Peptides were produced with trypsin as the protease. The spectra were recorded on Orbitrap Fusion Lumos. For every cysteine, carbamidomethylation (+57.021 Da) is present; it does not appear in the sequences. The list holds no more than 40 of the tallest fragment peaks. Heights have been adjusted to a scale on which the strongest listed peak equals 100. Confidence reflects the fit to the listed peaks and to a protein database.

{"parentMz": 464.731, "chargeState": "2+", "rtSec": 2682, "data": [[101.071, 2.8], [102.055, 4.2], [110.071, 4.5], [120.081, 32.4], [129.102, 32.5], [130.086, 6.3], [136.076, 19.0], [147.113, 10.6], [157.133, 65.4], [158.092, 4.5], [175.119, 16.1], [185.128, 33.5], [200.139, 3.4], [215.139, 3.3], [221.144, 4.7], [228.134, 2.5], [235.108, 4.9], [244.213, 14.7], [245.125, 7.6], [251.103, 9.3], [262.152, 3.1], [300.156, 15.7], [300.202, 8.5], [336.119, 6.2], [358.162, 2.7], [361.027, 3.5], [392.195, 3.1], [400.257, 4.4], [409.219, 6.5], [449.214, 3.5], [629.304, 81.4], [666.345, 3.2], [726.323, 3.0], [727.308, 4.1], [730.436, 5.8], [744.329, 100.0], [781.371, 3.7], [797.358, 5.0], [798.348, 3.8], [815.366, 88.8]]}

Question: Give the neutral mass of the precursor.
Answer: Evaluating 2 × (m/z − 1.00728) gives 927.447 Da.

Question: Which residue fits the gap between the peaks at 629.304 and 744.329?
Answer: The gap is 115.025, which matches aspartate (D), residue mass 115.027.

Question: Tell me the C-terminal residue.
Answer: R (arginine).

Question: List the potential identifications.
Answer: IADYGFSR (confidence 99%)

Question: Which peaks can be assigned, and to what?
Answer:
* 120.081 = Imm-F
* 136.076 = Imm-Y
* 157.133 = a2
* 158.092 = y1-17
* 175.119 = y1
* 185.128 = b2
* 235.108 = int(FS)
* 245.125 = y2-17
* 262.152 = y2
* 300.156 = b3
* 336.119 = int(DYG)
* 392.195 = y3-17
* 409.219 = y3
* 449.214 = y4-17
* 629.304 = y5
* 726.323 = y6-18
* 727.308 = y6-17
* 744.329 = y6
* 797.358 = y7-18
* 798.348 = y7-17
* 815.366 = y7

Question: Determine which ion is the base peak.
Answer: The annotation at m/z 744.329 is y6, which stands for the last 6 residues (DYGFSR), charge 1+.

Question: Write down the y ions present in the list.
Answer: y1, y2, y3, y5, y6 and y7.

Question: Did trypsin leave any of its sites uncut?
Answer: Missed sites: 0.